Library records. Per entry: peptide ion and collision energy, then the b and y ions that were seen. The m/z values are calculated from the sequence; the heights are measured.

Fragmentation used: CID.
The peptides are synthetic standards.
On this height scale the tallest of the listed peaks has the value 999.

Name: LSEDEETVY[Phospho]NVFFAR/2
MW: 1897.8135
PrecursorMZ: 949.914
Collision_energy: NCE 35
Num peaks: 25
393.224 200 y3
445.193 50 b4
540.293 360 y4
574.235 70 b5
598.779 10 y9^2
639.361 90 y5
703.278 80 b6
727.821 10 y11^2
753.404 210 y6
804.326 60 b7
849.856 50 y13^2
893.372 40 y14^2
903.394 160 b8
996.434 999 y7
1095.502 290 y8
1146.424 50 b9
1196.550 609 y9
1260.467 30 b10
1325.593 160 y10
1359.535 180 b11
1454.635 60 y11
1506.604 120 b12
1569.662 60 y12
1653.672 40 b13
1724.709 40 b14

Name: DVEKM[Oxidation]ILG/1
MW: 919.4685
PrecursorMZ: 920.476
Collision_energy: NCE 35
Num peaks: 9
344.145 20 b3
449.243 20 y4
472.240 60 b4
577.338 60 y5
619.276 150 b5
706.380 60 y6
732.360 589 b6
805.449 70 y7
845.444 999 b7

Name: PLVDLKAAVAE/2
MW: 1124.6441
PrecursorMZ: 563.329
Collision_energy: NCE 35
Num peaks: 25
211.144 300 b2
219.098 180 y2
310.213 150 b3
318.166 30 y3
369.231 20 b7^2
389.203 30 y4
404.750 30 b8^2
408.727 10 y8^2
425.239 230 b4
454.284 70 b9^2
458.261 50 y9^2
460.240 50 y5
489.803 270 b10^2
514.803 40 y10^2
538.324 230 b5
588.335 160 y6
666.419 80 b6
701.419 280 y7
737.456 70 b7
808.493 170 b8
816.446 509 y8
907.561 539 b9
915.515 999 y9
978.598 240 b10
1028.599 70 y10

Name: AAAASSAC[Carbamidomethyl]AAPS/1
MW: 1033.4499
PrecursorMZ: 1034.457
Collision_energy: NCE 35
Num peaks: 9
372.188 10 b5
505.208 20 y5
530.257 30 b7
690.288 70 b8
761.325 230 b9
821.346 30 y9
832.362 999 b10
892.383 30 y10
929.415 70 b11

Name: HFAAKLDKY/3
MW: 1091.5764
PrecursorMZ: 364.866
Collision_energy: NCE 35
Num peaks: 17
182.081 333 y1
269.647 444 y4^2
278.156 67 b5^2
285.135 400 b2
310.176 200 y2
333.695 111 y5^2
334.698 266 b6^2
356.172 999 b3
392.211 200 b7^2
404.732 244 y7^2
425.203 444 y3
427.209 666 b4
456.259 799 b8^2
478.266 644 y8^2
538.287 555 y4
555.304 222 b5
783.415 44 b7

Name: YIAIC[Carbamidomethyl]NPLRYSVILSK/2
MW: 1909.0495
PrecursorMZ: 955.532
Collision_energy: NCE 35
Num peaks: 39
277.155 40 b2
347.229 270 y3
348.192 200 b3
460.313 330 y4
461.276 90 b4
539.835 20 y9^2
551.297 80 b9^2
559.381 90 y5
588.361 100 y10^2
621.307 50 b5
632.829 40 b10^2
645.382 90 y11^2
646.413 140 y6
676.345 200 b11^2
725.398 60 y12^2
725.879 350 b12^2
735.349 50 b6
782.421 300 b13^2
809.477 190 y7
817.458 430 y14^2
832.402 40 b7
838.963 80 b14^2
874.000 150 y15^2
882.479 170 b15^2
945.486 40 b8
965.578 80 y8
1101.587 270 b9
1175.715 250 y10
1264.651 140 b10
1289.758 190 y11
1351.683 140 b11
1449.788 200 y12
1450.751 979 b12
1562.872 30 y13
1563.835 999 b13
1633.909 70 y14
1676.919 629 b14
1746.994 30 y15
1763.951 140 b15

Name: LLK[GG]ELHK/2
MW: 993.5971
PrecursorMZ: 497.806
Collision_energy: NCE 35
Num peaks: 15
147.113 70 y1
227.175 160 b2
284.172 130 y2
356.224 40 b5^2
384.722 539 y5^2
397.256 100 y3
424.753 80 b6^2
441.264 849 y6^2
469.313 519 b3
526.298 280 y4
598.356 100 b4
711.440 150 b5
768.436 999 y5
848.499 480 b6
881.520 60 y6

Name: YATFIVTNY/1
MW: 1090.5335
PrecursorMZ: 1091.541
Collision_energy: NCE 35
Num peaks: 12
336.155 20 b3
397.172 30 y3
483.224 70 b4
496.240 80 y4
596.308 400 b5
609.324 100 y5
695.376 719 b6
756.393 50 y6
796.424 330 b7
857.440 210 y7
910.467 999 b8
928.477 40 y8

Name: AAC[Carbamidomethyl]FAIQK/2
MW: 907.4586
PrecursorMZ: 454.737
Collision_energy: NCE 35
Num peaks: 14
143.081 40 b2
147.113 30 y1
275.171 60 y2
303.112 170 b3
303.684 10 y5^2
383.699 999 y6^2
388.255 70 y3
419.218 90 y7^2
459.293 30 y4
521.218 60 b5
606.361 390 y5
634.302 80 b6
762.360 90 b7
766.392 320 y6

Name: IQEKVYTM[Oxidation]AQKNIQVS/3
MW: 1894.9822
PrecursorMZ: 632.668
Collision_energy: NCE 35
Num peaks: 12
205.118 20 y2
540.773 10 b9^2
560.304 20 y5
598.356 999 b5
604.803 20 b10^2
725.872 20 b12^2
782.414 90 b13^2
827.927 30 y14^2
846.443 729 b14^2
887.495 20 y8
891.956 10 y15^2
895.977 100 b15^2

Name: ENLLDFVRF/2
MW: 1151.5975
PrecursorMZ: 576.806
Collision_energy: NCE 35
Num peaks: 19
166.086 50 y1
244.093 80 b2
322.187 839 y2
342.179 50 y5^2
357.177 200 b3
398.721 40 y6^2
421.256 360 y3
455.263 80 y7^2
470.261 130 b4
494.267 589 b8^2
512.285 50 y8^2
568.324 989 y4
585.288 30 b5
683.351 999 y5
732.356 30 b6
796.435 450 y6
831.425 80 b7
909.519 110 y7
987.526 120 b8

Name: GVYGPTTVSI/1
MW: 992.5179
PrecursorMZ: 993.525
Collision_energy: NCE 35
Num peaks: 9
419.250 48 y4
520.298 32 y5
575.282 81 b6
617.350 129 y6
674.372 322 y7
676.330 177 b7
775.398 999 b8
837.435 500 y8
862.430 258 b9

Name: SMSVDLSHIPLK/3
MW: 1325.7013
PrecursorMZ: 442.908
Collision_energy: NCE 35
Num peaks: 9
219.080 70 b2
357.250 10 y3
404.258 20 y7^2
461.771 20 y8^2
511.306 30 y9^2
520.207 20 b5
554.822 999 y10^2
607.393 80 y5
620.342 10 y11^2